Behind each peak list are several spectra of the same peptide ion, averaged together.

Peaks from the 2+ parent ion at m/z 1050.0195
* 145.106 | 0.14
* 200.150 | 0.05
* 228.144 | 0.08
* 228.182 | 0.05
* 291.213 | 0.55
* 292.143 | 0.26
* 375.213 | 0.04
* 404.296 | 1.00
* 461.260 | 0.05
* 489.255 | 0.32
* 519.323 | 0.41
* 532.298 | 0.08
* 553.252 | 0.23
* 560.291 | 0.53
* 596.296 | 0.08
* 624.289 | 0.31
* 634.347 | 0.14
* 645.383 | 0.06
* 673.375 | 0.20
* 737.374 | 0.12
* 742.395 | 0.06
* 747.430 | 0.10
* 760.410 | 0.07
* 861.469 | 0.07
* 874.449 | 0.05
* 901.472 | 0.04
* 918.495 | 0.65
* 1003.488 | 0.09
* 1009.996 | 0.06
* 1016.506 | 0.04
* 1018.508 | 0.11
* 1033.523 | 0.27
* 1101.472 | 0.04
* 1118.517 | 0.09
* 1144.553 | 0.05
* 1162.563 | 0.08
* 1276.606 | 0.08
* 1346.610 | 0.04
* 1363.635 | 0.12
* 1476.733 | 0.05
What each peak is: 291.21 = y1+, 404.30 = y2+, 519.32 = y3+, 634.35 = y4+, 747.43 = y5+, 861.47 = y6+, 918.50 = y7+, 292.14 = b1+, 553.25 = b3+, 624.29 = b4+, 737.37 = b5+, 901.47 = y7-NH3+, 1144.55 = y9-NH3+, 375.21 = b2-CH4SO+, 489.26 = b3-CH4SO+, 560.29 = b4-CH4SO+, 673.38 = b5-CH4SO+, 760.41 = b6-CH4SO+, 874.45 = b7-CH4SO+, 1003.49 = b8-CH4SO+, 596.30 = a4+, 145.11 = cleaved tag
Top hit: (itraq4)-M(ox)FNALSNENGNLDDLK(itraq4) (confidence 99%)
Mods: an iTRAQ 4-plex tag on the N-terminus, oxidation on M1 and an iTRAQ 4-plex tag on K16
Elemental formula: C83[13C]6H143N23[15N]2O31S
Calculated monoisotopic mass: 2098.0245 Da
Order not fixed by the main ion series: F2-N3, S6-N9

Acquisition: Organism: Plasmodium falciparum. The technique used to fragment the peptides was HCD.